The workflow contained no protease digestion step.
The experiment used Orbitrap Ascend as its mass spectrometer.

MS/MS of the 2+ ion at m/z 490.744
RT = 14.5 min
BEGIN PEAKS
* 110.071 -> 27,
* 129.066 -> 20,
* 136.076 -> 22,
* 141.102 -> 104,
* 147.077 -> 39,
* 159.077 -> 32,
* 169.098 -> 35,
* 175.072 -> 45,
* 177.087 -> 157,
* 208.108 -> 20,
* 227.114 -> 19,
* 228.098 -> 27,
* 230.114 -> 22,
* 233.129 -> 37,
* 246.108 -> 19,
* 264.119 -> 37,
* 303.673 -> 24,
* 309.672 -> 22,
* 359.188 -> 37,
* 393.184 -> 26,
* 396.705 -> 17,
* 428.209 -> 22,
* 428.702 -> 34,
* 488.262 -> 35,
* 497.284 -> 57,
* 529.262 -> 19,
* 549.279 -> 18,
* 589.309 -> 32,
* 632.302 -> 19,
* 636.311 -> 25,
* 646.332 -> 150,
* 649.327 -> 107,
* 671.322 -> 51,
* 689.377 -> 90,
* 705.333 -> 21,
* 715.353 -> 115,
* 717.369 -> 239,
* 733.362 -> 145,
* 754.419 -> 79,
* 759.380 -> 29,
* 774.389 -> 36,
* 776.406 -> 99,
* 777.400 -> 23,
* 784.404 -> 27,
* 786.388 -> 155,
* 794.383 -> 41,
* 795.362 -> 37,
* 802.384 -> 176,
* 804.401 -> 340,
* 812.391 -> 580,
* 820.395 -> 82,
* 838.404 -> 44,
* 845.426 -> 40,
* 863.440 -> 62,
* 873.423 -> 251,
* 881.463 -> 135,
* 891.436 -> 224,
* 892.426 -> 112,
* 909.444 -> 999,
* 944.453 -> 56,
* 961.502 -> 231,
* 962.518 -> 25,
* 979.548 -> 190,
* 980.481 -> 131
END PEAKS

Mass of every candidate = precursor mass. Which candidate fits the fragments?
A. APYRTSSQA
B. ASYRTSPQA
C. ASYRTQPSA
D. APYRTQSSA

Option D. Counting the matched b and y ions gives 7 for A, 3 for B, 5 for C and 12 for D.

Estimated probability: 99%
Peak labels: 136.076: imm. Y, 141.102: a2, 147.077: int(SS-CO), 159.077: y2-H2O, 169.098: b2, 175.072: int(SS), 177.087: y2, 230.114: int(TQ), 246.108: y3-H2O, 264.119: y3, 359.188: b6++, 488.262: b4, 549.279: int(YRTQ), 589.309: b5, 632.302: y6-NH3, 646.332: int(PYRTQ), 649.327: y6, 689.377: a6, 717.369: b6, 733.362: int(PYRTQS), 776.406: a7, 786.388: b7-H2O, 794.383: y7-H2O, 795.362: y7-NH3, 804.401: b7, 812.391: y7, 863.440: a8, 873.423: b8-H2O, 891.436: b8, 909.444: y8, 980.481: prec